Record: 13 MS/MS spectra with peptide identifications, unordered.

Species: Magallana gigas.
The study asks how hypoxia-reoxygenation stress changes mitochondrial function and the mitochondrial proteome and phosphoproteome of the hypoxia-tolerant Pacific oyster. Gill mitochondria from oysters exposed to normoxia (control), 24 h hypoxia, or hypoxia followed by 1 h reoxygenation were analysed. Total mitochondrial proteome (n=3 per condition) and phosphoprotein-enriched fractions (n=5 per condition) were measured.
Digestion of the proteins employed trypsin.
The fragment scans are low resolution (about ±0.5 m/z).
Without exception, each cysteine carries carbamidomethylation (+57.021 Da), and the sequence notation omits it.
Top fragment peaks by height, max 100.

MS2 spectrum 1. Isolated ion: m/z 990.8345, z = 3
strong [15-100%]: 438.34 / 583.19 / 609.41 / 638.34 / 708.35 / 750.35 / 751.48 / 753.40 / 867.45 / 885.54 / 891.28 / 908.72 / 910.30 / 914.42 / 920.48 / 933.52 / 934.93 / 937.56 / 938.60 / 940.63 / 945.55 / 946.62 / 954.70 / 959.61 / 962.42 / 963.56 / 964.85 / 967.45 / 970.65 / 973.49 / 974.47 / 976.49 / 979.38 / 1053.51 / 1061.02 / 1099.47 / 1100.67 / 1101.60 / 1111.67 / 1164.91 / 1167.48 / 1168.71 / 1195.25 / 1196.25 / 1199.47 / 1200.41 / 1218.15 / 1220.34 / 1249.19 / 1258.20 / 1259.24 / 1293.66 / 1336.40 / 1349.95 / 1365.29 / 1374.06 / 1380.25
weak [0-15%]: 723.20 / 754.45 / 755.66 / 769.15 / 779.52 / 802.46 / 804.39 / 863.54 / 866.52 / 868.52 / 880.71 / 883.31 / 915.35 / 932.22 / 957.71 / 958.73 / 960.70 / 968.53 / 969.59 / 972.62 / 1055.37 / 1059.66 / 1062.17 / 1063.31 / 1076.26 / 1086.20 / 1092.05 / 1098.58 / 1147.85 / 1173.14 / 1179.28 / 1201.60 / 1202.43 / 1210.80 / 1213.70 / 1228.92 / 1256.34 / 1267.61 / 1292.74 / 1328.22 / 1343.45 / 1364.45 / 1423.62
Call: VLSPPTQTLDFSSSIDDSLTLDSLYQK
Est. probability: 90%
Formula: C131H208N30O48; Monoisotopic mass: 2969.4757 Da; Measured neutral mass: 2969.482 Da
Explained peaks: [(438.34, "y3"), (638.34, "y5"), (753.40, "y6"), (866.52, "y7"), (967.45, "y8"), (1336.40, "y24 2+"), (937.56, "b9"), (1199.47, "b11"), (1210.80, "b23 2+"), (1100.67, "b21-H2O 2+"), (1167.48, "y10 or b22 2+"), (754.45, "y6 iso1"), (938.60, "b9 iso1"), (968.53, "y8 iso1"), (1200.41, "b11 iso1")]

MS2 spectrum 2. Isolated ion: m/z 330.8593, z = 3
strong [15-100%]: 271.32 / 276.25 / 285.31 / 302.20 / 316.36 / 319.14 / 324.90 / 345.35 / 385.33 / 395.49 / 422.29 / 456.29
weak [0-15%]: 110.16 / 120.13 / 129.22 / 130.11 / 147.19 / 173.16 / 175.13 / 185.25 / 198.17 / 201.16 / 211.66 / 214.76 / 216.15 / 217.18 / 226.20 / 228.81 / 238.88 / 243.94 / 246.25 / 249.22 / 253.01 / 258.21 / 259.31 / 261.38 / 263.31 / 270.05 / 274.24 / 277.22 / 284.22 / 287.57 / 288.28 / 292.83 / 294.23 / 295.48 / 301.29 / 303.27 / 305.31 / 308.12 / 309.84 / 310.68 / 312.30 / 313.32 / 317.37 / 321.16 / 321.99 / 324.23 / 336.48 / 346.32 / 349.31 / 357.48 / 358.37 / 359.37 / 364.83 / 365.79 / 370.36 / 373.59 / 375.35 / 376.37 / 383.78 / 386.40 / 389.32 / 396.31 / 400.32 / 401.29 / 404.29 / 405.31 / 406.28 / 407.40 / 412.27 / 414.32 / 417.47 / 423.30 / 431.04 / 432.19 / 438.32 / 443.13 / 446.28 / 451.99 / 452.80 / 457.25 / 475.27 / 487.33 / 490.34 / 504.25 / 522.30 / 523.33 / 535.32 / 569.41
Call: KETPLQFK
Est. probability: 99%
Formula: C46H75N11O13; Monoisotopic mass: 989.5546 Da; Measured neutral mass: 989.556 Da
Explained peaks: [(147.19, "y1"), (294.23, "y2"), (422.29, "y3"), (535.32, "y4"), (258.21, "b2"), (456.29, "b4"), (569.41, "b5"), (285.31, "b5 2+"), (349.31, "b6 2+"), (405.31, "y3-NH3"), (276.25, "y2-H2O or b5-H2O 2+"), (324.90, "prec-H2O 3+"), (120.13, "imm(F)"), (406.28, "y3-NH3 iso1"), (423.30, "y3 iso1"), (457.25, "b4 iso1")]

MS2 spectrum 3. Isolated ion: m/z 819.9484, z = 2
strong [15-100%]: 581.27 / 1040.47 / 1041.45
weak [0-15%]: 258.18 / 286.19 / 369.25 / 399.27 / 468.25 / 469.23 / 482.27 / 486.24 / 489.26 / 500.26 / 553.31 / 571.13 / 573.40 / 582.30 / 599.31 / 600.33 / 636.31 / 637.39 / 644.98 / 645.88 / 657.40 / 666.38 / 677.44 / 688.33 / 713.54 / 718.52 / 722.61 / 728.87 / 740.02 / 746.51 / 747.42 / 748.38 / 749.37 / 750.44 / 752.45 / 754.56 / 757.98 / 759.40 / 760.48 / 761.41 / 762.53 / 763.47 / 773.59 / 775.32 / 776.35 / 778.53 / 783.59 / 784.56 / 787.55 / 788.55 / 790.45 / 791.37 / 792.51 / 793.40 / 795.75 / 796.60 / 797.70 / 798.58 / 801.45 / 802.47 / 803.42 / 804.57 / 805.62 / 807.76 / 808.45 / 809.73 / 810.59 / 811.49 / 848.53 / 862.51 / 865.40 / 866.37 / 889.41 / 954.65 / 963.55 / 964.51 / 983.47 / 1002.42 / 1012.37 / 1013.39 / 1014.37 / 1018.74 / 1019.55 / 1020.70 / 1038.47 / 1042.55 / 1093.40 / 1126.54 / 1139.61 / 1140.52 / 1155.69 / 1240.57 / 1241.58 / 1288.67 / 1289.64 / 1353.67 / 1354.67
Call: WVITVPAIWEEPAK
Est. probability: 90%
Formula: C80H119N17O20; Monoisotopic mass: 1637.8817 Da; Measured neutral mass: 1637.882 Da
Explained peaks: [(759.40, "y6"), (1040.47, "y9"), (1139.61, "y10"), (1240.57, "y11"), (1353.67, "y12"), (677.44, "y12 2+"), (286.19, "b2"), (500.26, "b4"), (599.31, "b5"), (482.27, "b4-H2O"), (581.27, "b5-H2O"), (749.37, "b7-H2O"), (258.18, "a2"), (600.33, "b5 iso1"), (750.44, "b7-H2O iso1"), (760.48, "y6 iso1"), (1041.45, "y9 iso1"), (1140.52, "y10 iso1"), (1241.58, "y11 iso1"), (1354.67, "y12 iso1")]

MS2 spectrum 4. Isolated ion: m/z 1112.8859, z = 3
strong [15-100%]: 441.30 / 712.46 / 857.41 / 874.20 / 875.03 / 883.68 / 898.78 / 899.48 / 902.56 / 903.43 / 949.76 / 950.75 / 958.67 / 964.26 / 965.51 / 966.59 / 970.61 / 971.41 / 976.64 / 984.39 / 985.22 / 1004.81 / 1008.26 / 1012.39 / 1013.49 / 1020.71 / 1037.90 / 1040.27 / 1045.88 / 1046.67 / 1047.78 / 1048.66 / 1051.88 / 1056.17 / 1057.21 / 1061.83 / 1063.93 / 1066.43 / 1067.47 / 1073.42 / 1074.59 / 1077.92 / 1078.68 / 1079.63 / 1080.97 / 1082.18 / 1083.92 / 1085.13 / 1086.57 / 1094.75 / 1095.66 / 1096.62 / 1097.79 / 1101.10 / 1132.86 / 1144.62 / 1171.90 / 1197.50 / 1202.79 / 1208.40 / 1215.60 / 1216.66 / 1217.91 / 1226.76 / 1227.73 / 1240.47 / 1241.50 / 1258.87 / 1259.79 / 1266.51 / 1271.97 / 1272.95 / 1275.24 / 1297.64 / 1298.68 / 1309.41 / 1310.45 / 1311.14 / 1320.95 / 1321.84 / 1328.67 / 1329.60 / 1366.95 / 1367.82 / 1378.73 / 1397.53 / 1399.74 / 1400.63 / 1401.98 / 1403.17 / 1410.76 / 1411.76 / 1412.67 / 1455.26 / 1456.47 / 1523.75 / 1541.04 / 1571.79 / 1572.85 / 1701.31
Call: IASDFADHSEAALAGDKNLLANPINAYLYMK
Est. probability: 99%
Formula: C149H230N38O47S; Monoisotopic mass: 3335.6496 Da; Measured neutral mass: 3335.636 Da
Explained peaks: [(441.30, "y3"), (902.56, "y7"), (1226.76, "y10"), (1297.64, "y11"), (1410.76, "y12"), (1523.75, "y13"), (883.68, "y15 2+"), (1061.83, "y19 2+"), (1132.86, "y21 2+"), (1240.47, "y23 2+"), (1309.41, "y24 2+"), (1366.95, "y25 2+"), (984.39, "y27 3+"), (857.41, "b8"), (1073.42, "b10"), (1144.62, "b11"), (1215.60, "b12"), (1328.67, "b13"), (1399.74, "b14"), (1571.79, "b16"), (964.26, "b19 2+"), (1056.17, "b21 2+"), (1275.24, "b25 2+"), (1311.14, "b26 2+"), (1094.75, "y9-H2O"), (1020.71, "b20 2+ or b29 3+"), (1227.73, "y10 iso1"), (1298.68, "y11 iso1"), (1329.60, "b13 iso1"), (1400.63, "b14 iso1"), (1411.76, "y12 iso1"), (1572.85, "b16 iso1")]

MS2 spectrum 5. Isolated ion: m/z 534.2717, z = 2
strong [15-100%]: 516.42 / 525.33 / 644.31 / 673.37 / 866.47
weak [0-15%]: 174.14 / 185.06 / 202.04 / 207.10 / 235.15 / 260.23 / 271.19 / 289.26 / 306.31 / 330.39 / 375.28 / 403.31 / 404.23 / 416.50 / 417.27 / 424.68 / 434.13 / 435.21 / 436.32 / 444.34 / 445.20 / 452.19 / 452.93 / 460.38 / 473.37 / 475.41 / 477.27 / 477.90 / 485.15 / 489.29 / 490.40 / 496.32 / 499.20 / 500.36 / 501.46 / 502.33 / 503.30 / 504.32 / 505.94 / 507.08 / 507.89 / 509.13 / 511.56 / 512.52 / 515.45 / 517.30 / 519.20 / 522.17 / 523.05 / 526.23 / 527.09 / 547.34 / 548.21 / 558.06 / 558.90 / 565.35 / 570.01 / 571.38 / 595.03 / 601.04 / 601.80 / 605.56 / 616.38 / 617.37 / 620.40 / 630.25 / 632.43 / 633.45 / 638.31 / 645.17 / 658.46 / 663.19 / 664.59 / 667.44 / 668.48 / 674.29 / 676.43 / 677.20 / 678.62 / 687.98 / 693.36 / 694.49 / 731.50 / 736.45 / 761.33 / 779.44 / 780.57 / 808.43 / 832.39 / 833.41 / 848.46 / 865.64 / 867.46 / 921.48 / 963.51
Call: NSSYLQDLK
Est. probability: 99%
Formula: C46H74N12O17; Monoisotopic mass: 1066.5295 Da; Measured neutral mass: 1066.529 Da
Explained peaks: [(260.23, "y2"), (375.28, "y3"), (503.30, "y4"), (616.38, "y5"), (779.44, "y6"), (866.47, "y7"), (477.27, "y8 2+"), (202.04, "b2"), (565.35, "b5"), (693.36, "b6"), (808.43, "b7"), (761.33, "y6-H2O"), (848.46, "y7-H2O"), (271.19, "b3-H2O"), (434.13, "b4-H2O"), (525.33, "prec-H2O 2+"), (504.32, "y4 iso1"), (617.37, "y5 iso1"), (780.57, "y6 iso1"), (867.46, "y7 iso1")]

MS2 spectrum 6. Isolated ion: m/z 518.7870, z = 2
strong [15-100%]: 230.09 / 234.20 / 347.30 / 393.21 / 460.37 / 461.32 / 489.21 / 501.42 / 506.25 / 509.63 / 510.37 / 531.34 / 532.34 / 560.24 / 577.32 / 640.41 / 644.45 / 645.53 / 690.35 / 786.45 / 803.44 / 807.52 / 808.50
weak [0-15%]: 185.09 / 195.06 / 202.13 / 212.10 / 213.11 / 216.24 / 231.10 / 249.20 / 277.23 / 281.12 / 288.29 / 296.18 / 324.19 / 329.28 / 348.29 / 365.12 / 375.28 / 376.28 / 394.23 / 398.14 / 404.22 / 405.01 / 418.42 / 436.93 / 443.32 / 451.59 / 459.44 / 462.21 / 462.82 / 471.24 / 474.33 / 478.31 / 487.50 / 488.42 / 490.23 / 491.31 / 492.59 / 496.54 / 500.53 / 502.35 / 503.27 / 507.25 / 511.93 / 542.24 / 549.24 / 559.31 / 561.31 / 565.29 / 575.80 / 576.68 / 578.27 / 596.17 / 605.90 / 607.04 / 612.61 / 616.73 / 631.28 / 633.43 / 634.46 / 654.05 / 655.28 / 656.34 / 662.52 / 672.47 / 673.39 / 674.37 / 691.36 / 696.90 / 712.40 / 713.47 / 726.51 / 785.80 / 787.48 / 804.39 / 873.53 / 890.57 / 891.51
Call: DNYLAIISK
Est. probability: 99%
Formula: C47H77N11O15; Monoisotopic mass: 1035.5601 Da; Measured neutral mass: 1035.559 Da
Explained peaks: [(234.20, "y2"), (347.30, "y3"), (460.37, "y4"), (531.34, "y5"), (644.45, "y6"), (807.52, "y7"), (404.22, "y7 2+"), (230.09, "b2"), (393.21, "b3"), (506.25, "b4"), (577.32, "b5"), (690.35, "b6"), (803.44, "b7"), (890.57, "b8"), (329.28, "y3-H2O"), (443.32, "y4-NH3"), (212.10, "b2-H2O"), (213.11, "b2-NH3"), (489.21, "b4-NH3"), (559.31, "b5-H2O"), (560.24, "b5-NH3"), (673.39, "b6-NH3"), (786.45, "b7-NH3"), (873.53, "b8-NH3"), (202.13, "a2"), (365.12, "a3"), (509.63, "prec-H2O 2+"), (394.23, "b3 iso1"), (490.23, "b4-NH3 iso1"), (507.25, "b4 iso1"), (532.34, "y5 iso1"), (561.31, "b5-NH3 iso1"), (578.27, "b5 iso1"), (645.53, "y6 iso1"), (674.37, "b6-NH3 iso1"), (691.36, "b6 iso1"), (787.48, "b7-NH3 iso1"), (804.39, "b7 iso1"), (808.50, "y7 iso1")]

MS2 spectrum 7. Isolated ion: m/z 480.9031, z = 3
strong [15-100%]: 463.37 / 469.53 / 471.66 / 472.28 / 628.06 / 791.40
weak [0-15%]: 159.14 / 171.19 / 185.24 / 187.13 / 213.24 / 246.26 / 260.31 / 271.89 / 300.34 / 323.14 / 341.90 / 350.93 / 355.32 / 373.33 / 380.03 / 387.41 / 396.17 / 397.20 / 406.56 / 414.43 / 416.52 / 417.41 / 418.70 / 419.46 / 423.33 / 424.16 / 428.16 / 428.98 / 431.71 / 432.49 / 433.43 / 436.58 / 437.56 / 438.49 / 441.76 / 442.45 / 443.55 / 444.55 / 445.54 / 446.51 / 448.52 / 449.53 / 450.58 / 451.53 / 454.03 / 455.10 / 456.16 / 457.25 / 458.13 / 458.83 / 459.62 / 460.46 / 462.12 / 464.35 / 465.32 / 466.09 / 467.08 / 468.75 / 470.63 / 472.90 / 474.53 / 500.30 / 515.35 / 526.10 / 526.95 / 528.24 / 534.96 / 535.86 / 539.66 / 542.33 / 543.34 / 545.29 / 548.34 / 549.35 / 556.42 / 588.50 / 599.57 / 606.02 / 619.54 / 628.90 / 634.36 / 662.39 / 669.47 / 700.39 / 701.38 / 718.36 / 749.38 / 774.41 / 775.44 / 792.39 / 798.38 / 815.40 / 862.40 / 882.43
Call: GEGEQEENVPKPK
Est. probability: 99%
Formula: C60H97N17O24; Monoisotopic mass: 1439.6892 Da; Measured neutral mass: 1439.687 Da
Explained peaks: [(469.53, "y4"), (534.96, "y9 2+"), (628.06, "y11 2+"), (470.63, "y4 iso1")]

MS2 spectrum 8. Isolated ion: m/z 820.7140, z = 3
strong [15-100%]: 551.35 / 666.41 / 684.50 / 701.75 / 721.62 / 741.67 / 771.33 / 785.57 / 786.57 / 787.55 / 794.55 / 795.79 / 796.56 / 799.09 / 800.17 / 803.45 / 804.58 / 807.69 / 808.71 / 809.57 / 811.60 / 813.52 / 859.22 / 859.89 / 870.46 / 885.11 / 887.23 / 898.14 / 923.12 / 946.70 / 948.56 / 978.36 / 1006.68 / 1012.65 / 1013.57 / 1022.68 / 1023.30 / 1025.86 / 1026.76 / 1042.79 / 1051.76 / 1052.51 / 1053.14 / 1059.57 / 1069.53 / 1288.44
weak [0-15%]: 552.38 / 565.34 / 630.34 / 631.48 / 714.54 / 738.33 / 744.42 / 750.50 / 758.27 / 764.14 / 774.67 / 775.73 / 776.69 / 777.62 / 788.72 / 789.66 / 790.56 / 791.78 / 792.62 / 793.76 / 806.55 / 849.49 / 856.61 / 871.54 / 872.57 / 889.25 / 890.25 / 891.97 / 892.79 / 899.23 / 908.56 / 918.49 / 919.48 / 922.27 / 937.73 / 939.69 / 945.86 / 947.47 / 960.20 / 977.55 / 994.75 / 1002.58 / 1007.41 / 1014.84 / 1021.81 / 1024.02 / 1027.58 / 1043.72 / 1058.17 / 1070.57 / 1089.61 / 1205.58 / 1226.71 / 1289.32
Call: DDQPLDDNKTLGDYGFTFATAR
Est. probability: 99%
Formula: C107H158N28O39; Monoisotopic mass: 2459.1241 Da; Measured neutral mass: 2459.120 Da
Explained peaks: [(565.34, "y5"), (666.41, "y6"), (813.52, "y7"), (870.46, "y8"), (1205.58, "y11"), (774.67, "y14 2+"), (946.70, "y17 2+"), (1051.76, "y19 2+"), (714.54, "b13 2+"), (898.14, "b16 2+"), (948.56, "b17 2+"), (871.54, "y8 iso1")]

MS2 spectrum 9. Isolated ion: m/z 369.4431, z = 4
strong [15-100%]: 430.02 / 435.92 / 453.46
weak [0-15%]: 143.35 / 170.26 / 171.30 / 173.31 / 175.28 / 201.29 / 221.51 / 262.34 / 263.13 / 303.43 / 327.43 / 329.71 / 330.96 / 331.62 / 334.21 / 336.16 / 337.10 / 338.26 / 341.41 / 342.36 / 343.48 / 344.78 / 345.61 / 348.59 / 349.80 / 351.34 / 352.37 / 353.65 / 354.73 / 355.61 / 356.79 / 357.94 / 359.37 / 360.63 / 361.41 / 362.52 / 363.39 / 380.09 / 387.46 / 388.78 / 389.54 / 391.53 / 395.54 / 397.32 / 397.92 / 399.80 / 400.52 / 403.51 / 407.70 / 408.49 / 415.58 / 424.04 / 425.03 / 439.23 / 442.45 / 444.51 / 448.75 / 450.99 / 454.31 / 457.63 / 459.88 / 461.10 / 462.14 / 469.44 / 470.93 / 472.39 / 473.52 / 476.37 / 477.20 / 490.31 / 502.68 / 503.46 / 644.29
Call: GIDRQEDHHIVR
Est. probability: 99%
Formula: C61H99N23O20; Monoisotopic mass: 1473.7437 Da; Measured neutral mass: 1473.743 Da
Explained peaks: [(331.62, "y5 2+"), (388.78, "y6 2+"), (453.46, "y7 2+"), (435.92, "y10 3+"), (171.30, "b2"), (143.35, "a2 or b3 2+"), (357.94, "b9-NH3 3+ or b9-H2O 3+")]

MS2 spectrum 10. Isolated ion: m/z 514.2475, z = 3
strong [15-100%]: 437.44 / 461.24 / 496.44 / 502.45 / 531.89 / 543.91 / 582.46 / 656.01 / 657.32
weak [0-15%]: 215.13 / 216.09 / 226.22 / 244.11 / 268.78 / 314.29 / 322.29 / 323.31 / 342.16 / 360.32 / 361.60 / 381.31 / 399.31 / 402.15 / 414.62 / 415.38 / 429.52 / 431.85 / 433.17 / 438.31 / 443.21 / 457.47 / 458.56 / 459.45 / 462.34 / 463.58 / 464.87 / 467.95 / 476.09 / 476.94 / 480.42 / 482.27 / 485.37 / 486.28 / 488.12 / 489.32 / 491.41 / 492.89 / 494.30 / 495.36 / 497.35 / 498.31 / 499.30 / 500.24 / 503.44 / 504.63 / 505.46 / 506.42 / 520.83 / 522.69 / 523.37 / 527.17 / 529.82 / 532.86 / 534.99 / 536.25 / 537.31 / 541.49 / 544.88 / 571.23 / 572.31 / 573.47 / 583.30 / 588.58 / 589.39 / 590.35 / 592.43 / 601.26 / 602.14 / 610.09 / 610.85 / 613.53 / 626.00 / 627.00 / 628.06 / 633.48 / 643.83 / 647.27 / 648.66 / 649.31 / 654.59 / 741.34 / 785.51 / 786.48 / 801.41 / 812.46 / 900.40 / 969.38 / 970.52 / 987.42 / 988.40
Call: ETFTKPDGEVDFR
Est. probability: 99%
Formula: C68H101N17O24; Monoisotopic mass: 1539.7205 Da; Measured neutral mass: 1539.721 Da
Explained peaks: [(322.29, "y2"), (437.44, "y3"), (536.25, "y4"), (268.78, "y4 2+"), (467.95, "y8 2+"), (531.89, "y9 2+"), (582.46, "y10 2+"), (656.01, "y11 2+"), (573.47, "y10-H2O 2+"), (461.24, "b4-H2O"), (589.39, "b5-H2O"), (494.30, "b9-H2O 2+"), (543.91, "b10-H2O 2+"), (438.31, "y3 iso1"), (537.31, "y4 iso1")]

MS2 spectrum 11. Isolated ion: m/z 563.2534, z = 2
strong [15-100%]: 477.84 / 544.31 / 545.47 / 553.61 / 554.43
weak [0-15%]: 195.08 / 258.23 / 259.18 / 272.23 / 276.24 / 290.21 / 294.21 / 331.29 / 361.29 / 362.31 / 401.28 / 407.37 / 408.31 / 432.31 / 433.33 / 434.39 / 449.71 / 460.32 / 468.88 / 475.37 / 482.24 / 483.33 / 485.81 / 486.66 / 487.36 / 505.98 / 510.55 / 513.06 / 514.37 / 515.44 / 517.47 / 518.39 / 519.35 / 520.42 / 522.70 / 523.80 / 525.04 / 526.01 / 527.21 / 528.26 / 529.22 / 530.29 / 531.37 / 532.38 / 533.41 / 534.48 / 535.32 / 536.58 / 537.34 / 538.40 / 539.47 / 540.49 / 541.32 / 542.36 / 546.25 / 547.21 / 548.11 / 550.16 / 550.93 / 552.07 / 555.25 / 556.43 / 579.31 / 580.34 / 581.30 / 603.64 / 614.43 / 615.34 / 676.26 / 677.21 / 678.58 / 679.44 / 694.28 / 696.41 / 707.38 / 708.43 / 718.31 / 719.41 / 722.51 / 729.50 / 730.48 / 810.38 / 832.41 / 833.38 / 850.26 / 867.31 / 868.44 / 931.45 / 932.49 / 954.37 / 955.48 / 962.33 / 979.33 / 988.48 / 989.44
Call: GNSCQFGVEK
Est. probability: 99%
Formula: C46H72N14O17S; Monoisotopic mass: 1124.4921 Da; Measured neutral mass: 1124.492 Da
Explained peaks: [(276.24, "y2"), (432.31, "y4"), (579.31, "y5"), (707.38, "y6"), (867.31, "y7"), (954.37, "y8"), (477.84, "y8 2+"), (694.28, "b6"), (979.33, "b9"), (258.23, "y2-H2O"), (529.22, "b5-H2O"), (677.21, "b6-NH3"), (832.41, "b8-H2O"), (962.33, "b9-NH3"), (554.43, "prec-H2O 2+"), (433.33, "y4 iso1"), (580.34, "y5 iso1"), (708.43, "y6 iso1"), (868.44, "y7 iso1"), (955.48, "y8 iso1")]

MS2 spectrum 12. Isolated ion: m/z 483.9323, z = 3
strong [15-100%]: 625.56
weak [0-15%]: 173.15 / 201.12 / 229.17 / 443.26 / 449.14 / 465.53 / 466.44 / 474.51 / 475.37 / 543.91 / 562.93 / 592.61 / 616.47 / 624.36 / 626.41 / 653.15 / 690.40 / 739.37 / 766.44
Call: SIYTKPIEIEEK
Est. probability: 90%
Formula: C66H108N14O22; Monoisotopic mass: 1448.7763 Da; Measured neutral mass: 1448.775 Da
Explained peaks: [(543.91, "y9 2+"), (625.56, "y10 2+"), (201.12, "b2"), (690.40, "b6"), (616.47, "y10-H2O 2+"), (173.15, "a2")]

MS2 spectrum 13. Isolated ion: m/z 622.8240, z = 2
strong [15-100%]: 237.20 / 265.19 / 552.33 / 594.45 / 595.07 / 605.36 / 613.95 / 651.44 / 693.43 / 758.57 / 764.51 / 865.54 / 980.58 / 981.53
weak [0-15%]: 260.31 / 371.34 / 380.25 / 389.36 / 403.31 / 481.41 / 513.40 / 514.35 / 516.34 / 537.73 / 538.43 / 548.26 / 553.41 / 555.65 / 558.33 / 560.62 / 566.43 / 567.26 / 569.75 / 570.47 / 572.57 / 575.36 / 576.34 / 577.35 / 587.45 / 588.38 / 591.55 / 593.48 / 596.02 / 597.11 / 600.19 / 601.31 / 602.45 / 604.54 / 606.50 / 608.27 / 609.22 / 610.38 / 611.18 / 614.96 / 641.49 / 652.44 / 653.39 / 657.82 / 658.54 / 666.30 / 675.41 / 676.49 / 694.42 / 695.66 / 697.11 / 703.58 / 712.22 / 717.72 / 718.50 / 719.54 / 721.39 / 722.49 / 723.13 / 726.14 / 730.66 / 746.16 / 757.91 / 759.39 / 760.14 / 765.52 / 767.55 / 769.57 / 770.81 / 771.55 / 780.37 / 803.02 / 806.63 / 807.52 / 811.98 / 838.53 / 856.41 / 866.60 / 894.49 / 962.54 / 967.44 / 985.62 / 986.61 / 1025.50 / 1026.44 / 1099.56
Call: TYDTLVYEIK
Est. probability: 99%
Formula: C58H89N11O19; Monoisotopic mass: 1243.6336 Da; Measured neutral mass: 1243.633 Da
Explained peaks: [(260.31, "y2"), (389.36, "y3"), (552.33, "y4"), (651.44, "y5"), (764.51, "y6"), (865.54, "y7"), (980.58, "y8"), (265.19, "b2"), (380.25, "b3"), (481.41, "b4"), (594.45, "b5"), (693.43, "b6"), (856.41, "b7"), (371.34, "y3-H2O"), (962.54, "y8-H2O"), (576.34, "b5-H2O"), (675.41, "b6-H2O"), (838.53, "b7-H2O"), (967.44, "b8-H2O"), (237.20, "a2"), (613.95, "prec-H2O 2+"), (553.41, "y4 iso1"), (577.35, "b5-H2O iso1"), (652.44, "y5 iso1"), (676.49, "b6-H2O iso1"), (694.42, "b6 iso1"), (765.52, "y6 iso1"), (866.60, "y7 iso1"), (981.53, "y8 iso1")]